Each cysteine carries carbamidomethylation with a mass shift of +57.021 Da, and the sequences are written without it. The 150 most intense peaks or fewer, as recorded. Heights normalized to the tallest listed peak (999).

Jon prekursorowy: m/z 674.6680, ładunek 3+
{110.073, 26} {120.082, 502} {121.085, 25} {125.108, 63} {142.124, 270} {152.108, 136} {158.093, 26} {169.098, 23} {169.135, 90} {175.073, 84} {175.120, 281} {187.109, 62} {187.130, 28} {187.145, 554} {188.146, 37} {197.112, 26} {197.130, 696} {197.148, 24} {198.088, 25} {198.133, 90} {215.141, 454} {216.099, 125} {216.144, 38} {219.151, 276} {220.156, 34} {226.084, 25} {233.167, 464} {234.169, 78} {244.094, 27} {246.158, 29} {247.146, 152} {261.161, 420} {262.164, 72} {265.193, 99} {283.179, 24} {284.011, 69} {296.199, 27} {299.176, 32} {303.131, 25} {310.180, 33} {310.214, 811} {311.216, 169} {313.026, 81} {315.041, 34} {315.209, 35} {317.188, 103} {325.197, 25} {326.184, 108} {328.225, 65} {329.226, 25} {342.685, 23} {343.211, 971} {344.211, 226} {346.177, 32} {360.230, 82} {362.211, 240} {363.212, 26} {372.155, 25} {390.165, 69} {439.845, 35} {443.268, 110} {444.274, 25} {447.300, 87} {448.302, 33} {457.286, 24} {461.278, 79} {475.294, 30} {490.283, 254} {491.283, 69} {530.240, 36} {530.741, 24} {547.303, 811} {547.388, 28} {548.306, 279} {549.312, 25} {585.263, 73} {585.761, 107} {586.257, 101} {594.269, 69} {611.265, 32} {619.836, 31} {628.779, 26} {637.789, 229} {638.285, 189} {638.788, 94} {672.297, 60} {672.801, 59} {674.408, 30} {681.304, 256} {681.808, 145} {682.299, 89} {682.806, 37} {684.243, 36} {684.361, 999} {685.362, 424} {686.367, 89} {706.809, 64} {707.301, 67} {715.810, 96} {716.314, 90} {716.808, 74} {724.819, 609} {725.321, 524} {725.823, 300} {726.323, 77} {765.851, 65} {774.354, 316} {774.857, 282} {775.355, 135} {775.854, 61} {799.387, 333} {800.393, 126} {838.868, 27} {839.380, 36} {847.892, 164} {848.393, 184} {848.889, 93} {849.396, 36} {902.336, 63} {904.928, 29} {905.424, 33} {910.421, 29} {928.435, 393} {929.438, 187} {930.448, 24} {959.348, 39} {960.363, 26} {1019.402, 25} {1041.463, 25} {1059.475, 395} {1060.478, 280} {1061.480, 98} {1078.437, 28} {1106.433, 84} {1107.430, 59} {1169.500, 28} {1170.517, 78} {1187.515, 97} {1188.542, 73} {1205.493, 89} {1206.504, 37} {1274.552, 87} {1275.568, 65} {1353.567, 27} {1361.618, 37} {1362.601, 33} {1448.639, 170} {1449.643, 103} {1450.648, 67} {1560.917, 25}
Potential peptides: {"LTLFVSSSQMEDHGFPAR": "near certain"}
Theoretical neutral mass: 2020.9677 Da
Share of listed intensity explained: 85%
Bond coverage: 16 of 17
Taxon: Homo sapiens
Measured neutral mass: 2020.982 Da
Order not shown by the fragments: L1-T2
Fragment ions: {"110.073": "immonium H", "120.082": "immonium F", "121.085": "immonium F 13C", "158.093": "y1-NH3", "169.098": "PA internal", "175.073": "SS internal", "175.120": "y1", "187.109": "VS internal", "187.145": "a2", "188.146": "a2 13C", "197.130": "b2-H2O", "198.088": "SQ-H2O internal", "198.133": "b2-H2O 13C", "215.141": "b2", "216.099": "SQ internal", "216.144": "b2 13C", "219.151": "FV-CO internal", "220.156": "FV-CO internal 13C", "233.167": "LF-CO internal", "234.169": "LF-CO internal 13C", "246.158": "y2", "247.146": "FV internal", "261.161": "LF internal", "262.164": "LF internal 13C", "303.131": "SSQ internal", "310.214": "b3-H2O", "311.216": "b3-H2O 13C", "326.184": "y3-NH3", "328.225": "b3", "329.226": "b3 13C", "342.685": "y6 2+", "343.211": "y3", "344.211": "y3 13C", "360.230": "LFV internal", "362.211": "TLF internal", "363.212": "TLF internal 13C", "390.165": "SSSQ internal", "447.300": "a4", "448.302": "a4 13C", "457.286": "b4-H2O", "461.278": "TLFV internal", "475.294": "b4", "490.283": "y4", "491.283": "y4 13C", "530.240": "y9 2+", "530.741": "y9 2+ 13C", "547.303": "y5", "548.306": "y5 13C", "549.312": "y5 13C2", "585.263": "y10-H2O 2+", "585.761": "y10-NH3 2+", "594.269": "y10 2+", "628.779": "y11-H2O 2+", "637.789": "y11 2+", "638.285": "y11 2+ 13C", "638.788": "y11 2+ 13C2", "672.297": "y12-H2O 2+", "672.801": "y12-H2O 2+ 13C", "681.304": "y12 2+", "681.808": "y12 2+ 13C", "684.361": "y6", "685.362": "y6 13C", "686.367": "y6 13C2", "715.810": "y13-H2O 2+", "716.314": "y13-H2O 2+ 13C", "724.819": "y13 2+", "725.321": "y13 2+ 13C", "725.823": "y13 2+ 13C2", "726.323": "y13 2+ 13C3", "774.354": "y14 2+", "774.857": "y14 2+ 13C", "775.355": "y14 2+ 13C2", "775.854": "y14 2+ 13C3", "799.387": "y7", "800.393": "y7 13C", "839.380": "y15-NH3 2+", "847.892": "y15 2+", "848.393": "y15 2+ 13C", "848.889": "y15 2+ 13C2", "849.396": "y15 2+ 13C3", "910.421": "y8-H2O", "928.435": "y8", "929.438": "y8 13C", "930.448": "y8 13C2", "1041.463": "y9-H2O", "1059.475": "y9", "1060.478": "y9 13C", "1061.480": "y9 13C2", "1170.517": "y10-NH3", "1448.639": "y13", "1449.643": "y13 13C", "1450.648": "y13 13C2"}

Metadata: The sample analysed here came from Homo sapiens. The proteins had been digested by trypsin. Precursor fragmentation: HCD.